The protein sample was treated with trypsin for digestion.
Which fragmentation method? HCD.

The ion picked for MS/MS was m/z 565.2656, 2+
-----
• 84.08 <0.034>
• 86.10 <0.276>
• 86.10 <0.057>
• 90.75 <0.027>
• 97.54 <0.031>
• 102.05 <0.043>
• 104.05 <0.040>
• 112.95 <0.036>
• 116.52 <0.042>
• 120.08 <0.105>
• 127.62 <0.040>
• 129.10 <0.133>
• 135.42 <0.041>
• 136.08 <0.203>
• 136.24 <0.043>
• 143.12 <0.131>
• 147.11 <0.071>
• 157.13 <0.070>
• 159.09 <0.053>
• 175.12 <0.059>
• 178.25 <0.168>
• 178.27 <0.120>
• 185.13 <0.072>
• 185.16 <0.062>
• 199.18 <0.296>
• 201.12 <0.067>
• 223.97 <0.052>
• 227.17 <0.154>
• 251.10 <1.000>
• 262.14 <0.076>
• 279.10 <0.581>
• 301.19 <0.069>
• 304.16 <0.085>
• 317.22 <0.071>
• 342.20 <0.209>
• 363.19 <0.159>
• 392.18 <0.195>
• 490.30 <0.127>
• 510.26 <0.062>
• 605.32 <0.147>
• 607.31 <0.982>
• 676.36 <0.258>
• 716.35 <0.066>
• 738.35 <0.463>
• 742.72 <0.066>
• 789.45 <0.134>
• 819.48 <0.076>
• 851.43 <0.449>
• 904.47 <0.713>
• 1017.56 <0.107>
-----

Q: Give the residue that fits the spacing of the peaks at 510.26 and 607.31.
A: Peak-to-peak difference 97.05; matches proline (P), residue mass 97.05.

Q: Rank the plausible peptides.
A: DYLMPFTDK, firm, 99%

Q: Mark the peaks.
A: y1 at 147.11, y2 at 262.14, y3 at 363.19, y4 at 510.26, y5 at 607.31, y5^2 at 304.16, y6 at 738.35, y7 at 851.43, b2 at 279.10, b3 at 392.18, y1-H2O at 129.10, a2 at 251.10, imm(K-NH3) at 84.08, imm(L/I) at 86.10, imm(M) at 104.05, imm(F) at 120.08, imm(Y) at 136.08
Likely co-fragmented peptide: ILDLADITTR (2+), giving y1 at 175.12, b2 at 227.17, b3 at 342.20, y4 at 490.30, y5 at 605.32, y6 at 676.36, y8 at 904.47, y9 at 1017.56